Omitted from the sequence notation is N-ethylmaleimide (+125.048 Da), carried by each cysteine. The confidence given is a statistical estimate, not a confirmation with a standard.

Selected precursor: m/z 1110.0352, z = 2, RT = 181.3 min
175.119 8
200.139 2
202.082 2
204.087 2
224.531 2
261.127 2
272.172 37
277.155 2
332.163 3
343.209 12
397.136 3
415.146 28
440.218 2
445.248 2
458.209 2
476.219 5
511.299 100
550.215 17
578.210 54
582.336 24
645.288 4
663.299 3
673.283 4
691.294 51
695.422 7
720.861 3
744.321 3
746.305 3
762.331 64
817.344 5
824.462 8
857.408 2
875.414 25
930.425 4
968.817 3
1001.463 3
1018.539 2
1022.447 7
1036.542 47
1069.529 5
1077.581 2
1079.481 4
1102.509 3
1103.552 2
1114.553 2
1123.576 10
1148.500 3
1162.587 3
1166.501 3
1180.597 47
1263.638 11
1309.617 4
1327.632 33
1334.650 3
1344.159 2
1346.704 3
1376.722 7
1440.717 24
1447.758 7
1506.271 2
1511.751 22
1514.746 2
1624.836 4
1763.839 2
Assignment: QSTDYLALM(ox)GSPDELAPAAPR
Certainty: 99%
Modified residues: oxidation on M9; Calculated monoisotopic mass: 2218.0576 Da; Error: -0.8 ppm; Matched intensity: 87%; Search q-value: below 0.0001; Neutral mass: 2218.056 Da; Residues whose order the peaks leave open: Q1-Y5, P12-D13, P17-A18
Fragment annotation:
175.119: y(1)
261.127: internal LM(ox)
272.172: y(2)
277.155: internal YL
332.163: internal ALM(ox)
343.209: y(3)
415.146: b(4)-NH3
445.248: internal LALM(ox)
511.299: y(5)
578.210: b(5)-NH3
582.336: y(6)
691.294: b(6)-NH3
695.422: y(7)
720.861: y(14) 2+
762.331: b(7)-NH3
824.462: y(8)
875.414: b(8)-NH3
1018.539: y(10)-H2O
1022.447: b(9)-NH3
1036.542: y(10)
1079.481: b(10)-NH3
1123.576: y(11)
1162.587: y(12)-H2O
1166.501: b(11)-NH3
1180.597: y(12)
1263.638: y(13)-CH4SO
1309.617: y(13)-H2O
1327.632: y(13)
1376.722: y(14)-CH4SO
1440.717: y(14)
1447.758: y(15)-CH4SO
1511.751: y(15)
1624.836: y(16)

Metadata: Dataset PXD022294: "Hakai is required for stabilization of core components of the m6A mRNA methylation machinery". Species: Drosophila melanogaster. Sample details: strain: S2R+; material: cells; genotype: control knockdown (lacZ dsRNA). Proteins were cut into peptides with trypsin. Peptides were fragmented with HCD and the spectra were recorded on Q Exactive Plus.